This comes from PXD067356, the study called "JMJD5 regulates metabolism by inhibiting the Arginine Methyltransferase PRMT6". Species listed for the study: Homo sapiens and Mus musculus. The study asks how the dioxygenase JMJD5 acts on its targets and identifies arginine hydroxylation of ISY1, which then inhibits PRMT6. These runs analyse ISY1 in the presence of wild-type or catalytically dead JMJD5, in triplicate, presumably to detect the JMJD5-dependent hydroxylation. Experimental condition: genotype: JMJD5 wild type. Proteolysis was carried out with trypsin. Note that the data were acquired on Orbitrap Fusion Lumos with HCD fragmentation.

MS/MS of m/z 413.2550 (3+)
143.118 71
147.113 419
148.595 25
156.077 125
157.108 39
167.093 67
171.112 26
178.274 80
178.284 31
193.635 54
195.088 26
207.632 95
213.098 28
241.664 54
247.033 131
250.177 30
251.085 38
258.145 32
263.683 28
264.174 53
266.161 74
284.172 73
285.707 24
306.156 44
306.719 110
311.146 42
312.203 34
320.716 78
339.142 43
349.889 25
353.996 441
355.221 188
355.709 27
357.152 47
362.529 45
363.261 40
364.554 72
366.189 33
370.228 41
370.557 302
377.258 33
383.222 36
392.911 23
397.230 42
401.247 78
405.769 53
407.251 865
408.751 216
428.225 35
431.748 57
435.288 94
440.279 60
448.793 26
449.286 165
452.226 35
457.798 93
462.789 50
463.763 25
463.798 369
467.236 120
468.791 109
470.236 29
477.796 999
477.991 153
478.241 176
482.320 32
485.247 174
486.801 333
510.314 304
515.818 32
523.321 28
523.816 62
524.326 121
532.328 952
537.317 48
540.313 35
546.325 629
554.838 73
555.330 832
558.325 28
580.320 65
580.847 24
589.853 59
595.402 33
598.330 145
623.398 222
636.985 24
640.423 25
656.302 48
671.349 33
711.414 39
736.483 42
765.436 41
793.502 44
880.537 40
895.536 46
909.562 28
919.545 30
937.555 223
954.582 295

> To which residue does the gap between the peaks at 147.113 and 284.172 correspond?
The step is 137.059; histidine (H) has residue mass 137.059 and matches it.

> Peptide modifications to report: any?
No.

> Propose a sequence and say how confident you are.
RRTIILGSGHK
Conf.: 0.99

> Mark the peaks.
b(9)^2 (477.796), y(10)-H2O^2 (532.328), precursor-H2O^3 (407.251), b(10)^2 (546.325), y(1) (147.113), b(4)-NH3 (510.314), b(9) (954.582), b(9)-NH3 (937.555), b(5)-NH3 (623.398), y(5) (485.247), b(8)^2 (449.286), y(6) (598.330), y(5)-H2O (467.236), b(9)-H2O^2 (468.791), b(3)^2 (207.632), b(5)^2 (320.716), y(2)-H2O (266.161), y(2) (284.172), int. LG-CO (143.118), int. GH-CO (167.093), y(6)-H2O (580.320), b(8)-H2O^2 (440.279), b(7)^2 (405.769), b(4)^2 (264.174), b(10)-H2O^2 (537.317), b(7)-NH3 (793.502), int. GSGH (339.142), b(6)-NH3 (736.483), b(3)-NH3 (397.230), b(8)-NH3 (880.537), b(2)^2 (157.108), y(7) (711.414), y(4) (428.225), b(5)-NH3^2 (312.203), b(6)^2 (377.258), int. LGS (258.145), int. GH (195.088), int. LG (171.112), b(2)-NH3^2 (148.595), b(5) (640.423)

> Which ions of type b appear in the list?
b2, b3, b4, b5, b6, b7, b8, b9 and b10.

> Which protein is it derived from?
Centrosomal protein of 78 kDa (CEP78, Q5JTW2, Homo sapiens), residues 339 to 349.

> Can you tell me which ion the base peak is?
Identity of m/z 477.796: b(9)^2 - the first 9 residues (RRTIILGSG), charge 2+.